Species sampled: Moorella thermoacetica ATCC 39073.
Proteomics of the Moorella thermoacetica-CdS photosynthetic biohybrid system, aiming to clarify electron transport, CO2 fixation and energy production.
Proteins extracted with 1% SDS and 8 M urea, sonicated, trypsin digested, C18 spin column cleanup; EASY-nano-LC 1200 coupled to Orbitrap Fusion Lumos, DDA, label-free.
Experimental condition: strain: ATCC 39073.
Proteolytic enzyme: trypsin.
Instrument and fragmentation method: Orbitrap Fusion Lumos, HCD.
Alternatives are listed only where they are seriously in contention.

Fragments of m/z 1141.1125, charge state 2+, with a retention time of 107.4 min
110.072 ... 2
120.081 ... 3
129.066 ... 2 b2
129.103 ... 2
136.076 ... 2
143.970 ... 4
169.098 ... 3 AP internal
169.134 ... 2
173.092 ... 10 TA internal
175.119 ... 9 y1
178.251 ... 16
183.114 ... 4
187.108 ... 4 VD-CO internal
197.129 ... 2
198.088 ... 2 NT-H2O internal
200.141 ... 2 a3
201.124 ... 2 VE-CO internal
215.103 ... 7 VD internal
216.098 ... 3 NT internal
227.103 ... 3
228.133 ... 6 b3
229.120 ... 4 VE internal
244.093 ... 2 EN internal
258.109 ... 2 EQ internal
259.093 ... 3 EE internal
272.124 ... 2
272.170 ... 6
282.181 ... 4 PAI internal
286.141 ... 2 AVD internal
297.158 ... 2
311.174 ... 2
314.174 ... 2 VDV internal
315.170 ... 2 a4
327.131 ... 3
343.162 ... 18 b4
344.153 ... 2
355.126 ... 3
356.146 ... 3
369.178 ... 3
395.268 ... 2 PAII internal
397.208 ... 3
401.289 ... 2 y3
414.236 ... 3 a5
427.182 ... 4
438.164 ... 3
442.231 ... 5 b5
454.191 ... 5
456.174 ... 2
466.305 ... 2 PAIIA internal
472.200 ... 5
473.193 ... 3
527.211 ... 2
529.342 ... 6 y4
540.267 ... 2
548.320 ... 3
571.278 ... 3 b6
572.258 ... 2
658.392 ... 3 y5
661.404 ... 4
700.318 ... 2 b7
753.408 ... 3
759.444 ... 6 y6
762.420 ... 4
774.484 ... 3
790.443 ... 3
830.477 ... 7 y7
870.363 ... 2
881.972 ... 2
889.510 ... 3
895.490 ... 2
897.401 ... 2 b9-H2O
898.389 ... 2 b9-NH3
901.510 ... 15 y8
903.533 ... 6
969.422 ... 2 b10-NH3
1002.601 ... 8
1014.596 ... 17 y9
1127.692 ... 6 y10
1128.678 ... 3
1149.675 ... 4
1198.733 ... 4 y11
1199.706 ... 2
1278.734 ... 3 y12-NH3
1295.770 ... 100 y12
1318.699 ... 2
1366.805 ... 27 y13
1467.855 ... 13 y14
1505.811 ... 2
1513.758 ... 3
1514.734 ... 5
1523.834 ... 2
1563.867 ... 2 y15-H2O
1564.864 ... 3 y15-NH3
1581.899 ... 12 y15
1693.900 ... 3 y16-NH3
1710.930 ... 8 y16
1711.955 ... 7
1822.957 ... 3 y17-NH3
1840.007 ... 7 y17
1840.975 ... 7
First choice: GAVDVEENTAPAIIAATEQLLR (90%)
Formula: C98H165N27O35 | Monoisotopic mass: 2280.1961 Da | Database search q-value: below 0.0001 | Species: Moorella thermoacetica | Precursor neutral mass: 2280.210 Da